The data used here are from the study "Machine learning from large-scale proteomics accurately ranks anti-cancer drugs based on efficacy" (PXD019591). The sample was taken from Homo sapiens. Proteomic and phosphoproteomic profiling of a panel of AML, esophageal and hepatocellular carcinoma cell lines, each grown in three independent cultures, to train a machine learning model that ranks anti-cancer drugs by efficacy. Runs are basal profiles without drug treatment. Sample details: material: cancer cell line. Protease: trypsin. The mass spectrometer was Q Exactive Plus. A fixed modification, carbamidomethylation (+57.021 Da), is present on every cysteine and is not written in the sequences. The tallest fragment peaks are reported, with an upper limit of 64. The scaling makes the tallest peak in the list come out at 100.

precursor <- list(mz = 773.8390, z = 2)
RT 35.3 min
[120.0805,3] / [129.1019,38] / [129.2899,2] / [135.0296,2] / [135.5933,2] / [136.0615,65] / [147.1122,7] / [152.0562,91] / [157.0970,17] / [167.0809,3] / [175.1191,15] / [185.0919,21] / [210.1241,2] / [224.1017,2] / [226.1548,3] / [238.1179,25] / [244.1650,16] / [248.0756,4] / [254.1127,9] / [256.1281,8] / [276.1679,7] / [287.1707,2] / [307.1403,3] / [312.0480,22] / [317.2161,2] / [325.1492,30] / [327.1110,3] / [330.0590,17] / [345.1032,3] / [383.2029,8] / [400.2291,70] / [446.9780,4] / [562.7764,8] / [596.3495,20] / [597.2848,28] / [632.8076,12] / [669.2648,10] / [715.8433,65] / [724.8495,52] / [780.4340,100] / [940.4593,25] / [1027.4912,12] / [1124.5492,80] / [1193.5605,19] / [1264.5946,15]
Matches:
1. SPAS(ph)PSCPSPVPQR (confidence 0.99)
Modifications: phosphorylation on S4 | Intensity explained: 61% | Backbone bonds with an ion: 9 of 13 | Protein match: TANK-binding kinase 1-binding protein 1 (TBKBP1, A7MCY6) | Location: 385-398 | Taxon: Homo sapiens | Order taken from the database: S1-P2, P8-S9, P10-V11, P12-Q13
Assignments:
- 157.0970: a2
- 167.0809: b2-H2O
- 175.1191: y1
- 185.0919: b2
- 238.1179: b3-H2O
- 256.1281: b3
- 325.1492: b4-H3PO4
- 383.2029: y3-NH3
- 400.2291: y3
- 562.7764: y10++
- 596.3495: y5
- 597.2848: y11-H3PO4++
- 632.8076: y12-H3PO4++
- 669.2648: b7-H3PO4
- 724.8495: precursor-H3PO4++
- 780.4340: y7
- 940.4593: y8
- 1027.4912: y9
- 1124.5492: y10
- 1193.5605: y11-H3PO4
- 1264.5946: y12-H3PO4